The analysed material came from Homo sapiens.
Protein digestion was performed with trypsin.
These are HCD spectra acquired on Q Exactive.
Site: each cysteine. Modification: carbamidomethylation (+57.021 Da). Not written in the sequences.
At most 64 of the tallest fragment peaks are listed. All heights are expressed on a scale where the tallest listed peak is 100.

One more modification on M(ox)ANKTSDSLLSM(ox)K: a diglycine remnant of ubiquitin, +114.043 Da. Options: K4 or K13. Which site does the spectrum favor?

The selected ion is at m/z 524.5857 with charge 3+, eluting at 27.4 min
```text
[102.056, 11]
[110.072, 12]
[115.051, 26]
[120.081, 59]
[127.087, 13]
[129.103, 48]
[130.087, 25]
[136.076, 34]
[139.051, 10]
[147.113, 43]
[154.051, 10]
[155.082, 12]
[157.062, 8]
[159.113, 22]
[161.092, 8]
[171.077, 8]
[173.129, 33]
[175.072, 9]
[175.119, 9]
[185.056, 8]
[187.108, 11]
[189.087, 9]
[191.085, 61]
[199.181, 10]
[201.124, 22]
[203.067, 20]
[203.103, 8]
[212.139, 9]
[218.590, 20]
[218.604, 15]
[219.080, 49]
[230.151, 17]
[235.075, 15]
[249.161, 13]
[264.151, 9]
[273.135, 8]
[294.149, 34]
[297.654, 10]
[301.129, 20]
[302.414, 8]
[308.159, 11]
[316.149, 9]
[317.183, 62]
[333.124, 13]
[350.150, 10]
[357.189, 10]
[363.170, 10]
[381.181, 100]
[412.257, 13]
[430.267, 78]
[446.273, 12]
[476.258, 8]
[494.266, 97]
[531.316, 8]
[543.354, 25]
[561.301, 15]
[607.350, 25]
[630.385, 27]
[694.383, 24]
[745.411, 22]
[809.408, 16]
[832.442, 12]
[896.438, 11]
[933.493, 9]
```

M(ox)ANK(gg)TSDSLLSM(ox)K, modified at K4. The modification must be on K4, not on K13, to fit y1 at 147.113, y3 at 381.181 and y4 at 494.266.

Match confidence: 99%
Peak labels:
147.113 → y1 +K
294.149 → y2 +M(ox)
381.181 → y3 +S
494.266 → y4 +L
607.350 → y5 +L
694.383 → y6 +S
809.408 → y7 +D
896.438 → y8 +S
219.080 → b2 +M(ox)A
333.124 → b3 +N
129.103 → y1-H2O
130.087 → y1-NH3
230.151 → y2-CH4SO
317.183 → y3-CH4SO
363.170 → y3-H2O
430.267 → y4-CH4SO
476.258 → y4-H2O
543.354 → y5-CH4SO
630.385 → y6-CH4SO
745.411 → y7-CH4SO
832.442 → y8-CH4SO
933.493 → y9-CH4SO
155.082 → b2-CH4SO
191.085 → a2
316.149 → DSL internal